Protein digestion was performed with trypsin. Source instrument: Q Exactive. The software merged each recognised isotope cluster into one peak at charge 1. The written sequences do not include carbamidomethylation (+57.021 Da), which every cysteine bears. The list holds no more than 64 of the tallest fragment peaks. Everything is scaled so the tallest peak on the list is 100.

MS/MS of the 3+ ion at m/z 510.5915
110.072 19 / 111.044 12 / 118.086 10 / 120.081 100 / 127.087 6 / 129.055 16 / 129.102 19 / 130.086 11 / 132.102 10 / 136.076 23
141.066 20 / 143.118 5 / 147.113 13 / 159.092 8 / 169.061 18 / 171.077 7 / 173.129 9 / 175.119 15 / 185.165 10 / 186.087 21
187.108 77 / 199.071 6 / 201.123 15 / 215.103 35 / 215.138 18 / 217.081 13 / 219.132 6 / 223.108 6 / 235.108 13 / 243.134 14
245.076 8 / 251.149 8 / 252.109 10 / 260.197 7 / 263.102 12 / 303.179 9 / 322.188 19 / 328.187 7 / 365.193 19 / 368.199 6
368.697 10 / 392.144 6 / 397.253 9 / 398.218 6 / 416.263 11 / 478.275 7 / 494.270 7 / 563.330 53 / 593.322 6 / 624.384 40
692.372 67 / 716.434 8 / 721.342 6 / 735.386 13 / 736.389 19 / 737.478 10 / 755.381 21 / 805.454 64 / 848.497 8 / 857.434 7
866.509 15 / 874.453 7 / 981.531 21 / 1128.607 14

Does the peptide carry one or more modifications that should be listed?
Negative.

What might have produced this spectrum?
ANTDFDELINHLK (high)

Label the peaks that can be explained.
147.113 (y1 +K), 260.197 (y2 +L), 397.253 (y3 +H), 624.384 (y5 +IN), 866.509 (y7 +EL), 981.531 (y8 +D), 1128.607 (y9 +F), 186.087 (b2 +AN), 129.102 (y1-18), 130.086 (y1-17), 494.270 (y4-17), 848.497 (y7-18), 169.061 (b2-17), 365.193 (INH internal), 392.144 (FDE internal), 478.275 (LINH internal), 110.072 (H immonium), 120.081 (F immonium)

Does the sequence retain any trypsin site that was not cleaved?
None were missed.

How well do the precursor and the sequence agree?
A theoretical m/z of 510.5913 puts the error at +0.3 ppm.